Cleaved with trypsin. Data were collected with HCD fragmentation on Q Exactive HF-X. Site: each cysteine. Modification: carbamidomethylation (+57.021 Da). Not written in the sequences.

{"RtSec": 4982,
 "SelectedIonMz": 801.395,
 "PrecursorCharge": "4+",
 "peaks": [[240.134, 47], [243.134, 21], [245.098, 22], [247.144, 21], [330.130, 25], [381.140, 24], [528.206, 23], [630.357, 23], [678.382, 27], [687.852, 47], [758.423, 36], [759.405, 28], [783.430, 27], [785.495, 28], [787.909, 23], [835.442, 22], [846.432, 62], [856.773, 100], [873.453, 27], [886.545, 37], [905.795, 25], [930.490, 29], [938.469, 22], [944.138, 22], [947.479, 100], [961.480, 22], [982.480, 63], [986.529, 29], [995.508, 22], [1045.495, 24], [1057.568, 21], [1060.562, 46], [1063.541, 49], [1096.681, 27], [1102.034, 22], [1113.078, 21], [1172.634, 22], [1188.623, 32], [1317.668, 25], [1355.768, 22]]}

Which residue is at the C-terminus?
R (arginine).

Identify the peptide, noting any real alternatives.
1. ASVDDFPM[Oxidation]VVHLVSDEKEQLTSEALEAAR: confident, 99%

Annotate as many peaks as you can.
240.134: b3-H2O, 243.134: internal LE, 245.098: internal PM[Oxidation], 330.130: internal VDD, 630.357: y6, 759.405: y7, 787.909: y14²⁺, 846.432: y8, 856.773: y23³⁺, 905.795: y24³⁺, 938.469: y17²⁺, 944.138: y25³⁺, 947.479: y9, 982.480: y26³⁺, 1060.562: y10, 1063.541: y19²⁺, 1113.078: y20²⁺, 1188.623: y11, 1317.668: y12

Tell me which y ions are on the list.
y6, y7, y8, y9, y10, y11, y12, y14, y17, y19, y20, y23, y24, y25 and y26.

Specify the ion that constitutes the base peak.
The peak at m/z 947.479 is assigned to y9, which represents the last 9 residues (TSEALEAAR), charge 1+.

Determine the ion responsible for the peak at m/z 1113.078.
The peak at m/z 1113.078 is y20²⁺: the last 20 residues (VHLVSDEKEQLTSEALEAAR), charge 2+.